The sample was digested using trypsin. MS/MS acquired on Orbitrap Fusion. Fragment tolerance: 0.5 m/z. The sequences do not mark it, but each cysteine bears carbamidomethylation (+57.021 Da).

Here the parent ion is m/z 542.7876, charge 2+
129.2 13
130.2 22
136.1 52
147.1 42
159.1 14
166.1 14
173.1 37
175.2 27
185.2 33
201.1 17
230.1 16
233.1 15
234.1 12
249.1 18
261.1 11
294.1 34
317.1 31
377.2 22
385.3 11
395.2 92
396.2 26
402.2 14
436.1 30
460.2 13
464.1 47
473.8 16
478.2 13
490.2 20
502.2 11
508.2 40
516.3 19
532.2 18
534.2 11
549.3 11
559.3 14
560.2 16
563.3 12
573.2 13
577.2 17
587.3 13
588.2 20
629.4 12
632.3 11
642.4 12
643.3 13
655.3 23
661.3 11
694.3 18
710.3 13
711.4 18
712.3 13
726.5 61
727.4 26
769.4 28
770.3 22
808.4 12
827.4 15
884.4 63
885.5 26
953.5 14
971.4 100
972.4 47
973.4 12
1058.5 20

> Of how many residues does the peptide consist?
9 residues in total.

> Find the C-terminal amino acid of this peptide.
It is lysine (K).

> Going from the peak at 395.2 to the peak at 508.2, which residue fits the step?
A difference of 113.0 is observed; it matches leucine or isoleucine (L/I), residue mass 113.1.

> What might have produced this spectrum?
ISDNFITFK
Posterior probability: 0.99

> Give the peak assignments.
147.1 → y1
294.1 → y2
395.2 → y3
508.2 → y4
655.3 → y5
769.4 → y6
385.3 → y6++
884.4 → y7
971.4 → y8
201.1 → b2
577.2 → b5
377.2 → y3-H2O
490.2 → y4-H2O
559.3 → b5-H2O
560.2 → b5-NH3
173.1 → a2
402.2 → a4
549.3 → a5
396.2 → y3 isotope
885.5 → y7 isotope
972.4 → y8 isotope

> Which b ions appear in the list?
b2 and b5.